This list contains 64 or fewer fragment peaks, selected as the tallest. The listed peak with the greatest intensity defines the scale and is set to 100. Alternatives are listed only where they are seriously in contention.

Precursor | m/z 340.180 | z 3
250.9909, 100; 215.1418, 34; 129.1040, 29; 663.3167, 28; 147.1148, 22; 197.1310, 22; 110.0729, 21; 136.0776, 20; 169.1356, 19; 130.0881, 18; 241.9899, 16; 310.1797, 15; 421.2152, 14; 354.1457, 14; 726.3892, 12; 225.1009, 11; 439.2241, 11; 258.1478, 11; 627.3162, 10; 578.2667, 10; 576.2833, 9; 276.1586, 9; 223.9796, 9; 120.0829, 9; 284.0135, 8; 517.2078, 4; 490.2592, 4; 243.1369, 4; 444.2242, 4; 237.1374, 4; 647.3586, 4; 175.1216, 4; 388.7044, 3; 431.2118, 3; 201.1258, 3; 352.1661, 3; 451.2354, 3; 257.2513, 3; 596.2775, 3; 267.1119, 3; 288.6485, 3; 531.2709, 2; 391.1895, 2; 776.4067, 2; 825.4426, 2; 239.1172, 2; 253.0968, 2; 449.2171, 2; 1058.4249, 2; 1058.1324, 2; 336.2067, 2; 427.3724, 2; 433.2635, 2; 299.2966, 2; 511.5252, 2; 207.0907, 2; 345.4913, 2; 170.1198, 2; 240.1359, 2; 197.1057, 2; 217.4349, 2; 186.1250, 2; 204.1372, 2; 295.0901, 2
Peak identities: 110.0729 (immonium H), 129.1040 (y1-H2O), 130.0881 (y1-NH3), 136.0776 (immonium Y), 147.1148 (y1), 215.1418 (a2), 243.1369 (b2), 288.6485 (y4++), 310.1797 (y2), 354.1457 (internal SHE), 388.7044 (y6++), 421.2152 (y3-H2O), 439.2241 (y3), 444.2242 (y7-H2O++), 517.2078 (internal SHEY), 576.2833 (y4), 663.3167 (y5), 776.4067 (y6)
Plausible peptides:
- LELSHEYK	0.99
Modifications: none
Elemental formula: C46H71N11O15
Theoretical neutral mass: 1017.5131 Da
Backbone bonds with an ion: 6 of 7
From protein: Chromodomain-helicase-DNA-binding protein 8 (CHD8, Q9HCK8)
Observed mass: 1017.518 Da

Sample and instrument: The sample was taken from Homo sapiens. The peptides come from proteins digested with trypsin. Fragmentation type: HCD.